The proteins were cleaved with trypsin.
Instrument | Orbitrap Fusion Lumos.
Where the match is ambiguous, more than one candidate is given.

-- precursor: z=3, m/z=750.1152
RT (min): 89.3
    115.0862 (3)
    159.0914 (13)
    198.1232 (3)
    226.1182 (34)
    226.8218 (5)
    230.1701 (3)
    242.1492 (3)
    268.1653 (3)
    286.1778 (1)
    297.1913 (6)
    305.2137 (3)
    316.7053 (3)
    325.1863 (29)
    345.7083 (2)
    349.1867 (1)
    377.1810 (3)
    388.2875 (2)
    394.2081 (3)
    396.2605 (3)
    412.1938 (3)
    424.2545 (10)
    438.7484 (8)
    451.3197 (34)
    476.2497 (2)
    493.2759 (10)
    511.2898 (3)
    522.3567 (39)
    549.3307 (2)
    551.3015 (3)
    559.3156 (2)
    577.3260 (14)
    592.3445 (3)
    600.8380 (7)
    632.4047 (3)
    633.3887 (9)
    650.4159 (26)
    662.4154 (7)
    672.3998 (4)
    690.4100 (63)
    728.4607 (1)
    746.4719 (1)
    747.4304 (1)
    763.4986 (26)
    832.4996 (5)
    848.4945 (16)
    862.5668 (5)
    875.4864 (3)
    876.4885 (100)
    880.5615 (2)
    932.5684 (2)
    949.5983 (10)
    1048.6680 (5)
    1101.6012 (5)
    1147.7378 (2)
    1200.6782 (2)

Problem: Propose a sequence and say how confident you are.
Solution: (tmtpro)-GNTLWPQVVSVLQAK(tmtpro)
Estimated confidence: 0.99

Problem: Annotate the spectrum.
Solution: [(451.3197, "y1"), (522.3567, "y2"), (650.4159, "y3"), (763.4986, "y4"), (862.5668, "y5"), (949.5983, "y6"), (1048.6680, "y7"), (1147.7378, "y8"), (577.3260, "b3"), (690.4100, "b4"), (876.4885, "b5"), (1101.6012, "b7"), (1200.6782, "b8"), (632.4047, "y3-H2O"), (633.3887, "y3-NH3"), (746.4719, "y4-NH3"), (932.5684, "y6-NH3"), (559.3156, "b3-H2O"), (672.3998, "b4-H2O"), (549.3307, "a3"), (662.4154, "a4"), (848.4945, "a5"), (198.1232, "PQ-CO internal"), (226.1182, "PQ internal"), (242.1492, "LQ internal"), (268.1653, "VVS-H2O internal"), (286.1778, "VVS internal"), (325.1863, "PQV internal"), (424.2545, "PQVV internal"), (511.2898, "PQVVS internal"), (159.0914, "imm W"), (305.2137, "cleaved tag")]

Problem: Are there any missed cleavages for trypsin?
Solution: Zero.

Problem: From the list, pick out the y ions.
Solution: y1, y2, y3, y4, y5, y6, y7 and y8.

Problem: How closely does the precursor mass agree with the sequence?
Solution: The m/z should be 750.1152 in theory, so the error is +0.1 ppm.